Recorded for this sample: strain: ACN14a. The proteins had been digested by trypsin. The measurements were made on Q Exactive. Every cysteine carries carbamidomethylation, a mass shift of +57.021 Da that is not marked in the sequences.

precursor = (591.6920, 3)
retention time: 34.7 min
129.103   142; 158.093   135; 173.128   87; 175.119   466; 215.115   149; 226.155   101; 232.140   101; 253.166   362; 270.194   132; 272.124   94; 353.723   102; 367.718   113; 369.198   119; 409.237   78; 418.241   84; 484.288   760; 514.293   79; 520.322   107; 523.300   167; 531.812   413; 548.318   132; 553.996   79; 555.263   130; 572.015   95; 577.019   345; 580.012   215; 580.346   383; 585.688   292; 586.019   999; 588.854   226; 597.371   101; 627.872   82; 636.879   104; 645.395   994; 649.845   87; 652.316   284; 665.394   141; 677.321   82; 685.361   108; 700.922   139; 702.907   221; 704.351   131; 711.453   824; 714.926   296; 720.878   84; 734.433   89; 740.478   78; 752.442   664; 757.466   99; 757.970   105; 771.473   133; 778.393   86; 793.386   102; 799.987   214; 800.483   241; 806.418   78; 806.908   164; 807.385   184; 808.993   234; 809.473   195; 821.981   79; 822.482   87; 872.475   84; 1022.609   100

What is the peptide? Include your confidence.
LRVDIHTARPGIVIGR (99%)

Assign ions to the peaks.
175.119 = y1 | 232.140 = y2 | 711.453 = y7 | 520.322 = y10²⁺ | 588.854 = y11²⁺ | 645.395 = y12²⁺ | 702.907 = y13²⁺ | 752.442 = y14²⁺ | 553.996 = y15³⁺ | 270.194 = b2 | 484.288 = b4 | 597.371 = b5 | 734.433 = b6 | 367.718 = b6²⁺ | 418.241 = b7²⁺ | 531.812 = b9²⁺ | 580.346 = b10²⁺ | 665.394 = b12²⁺ | 714.926 = b13²⁺ | 771.473 = b14²⁺ | 799.987 = b15²⁺ | 158.093 = y1-NH3 | 215.115 = y2-NH3 | 1022.609 = y10-NH3 | 636.879 = y12-NH3²⁺ | 821.981 = y15-NH3²⁺ | 253.166 = b2-NH3 | 409.237 = b7-H2O²⁺ | 523.300 = b9-NH3²⁺ | 585.688 = parent-H2O³⁺ | 586.019 = parent-NH3³⁺ | 800.483 = b15²⁺ isotope | 822.482 = y15-NH3²⁺ isotope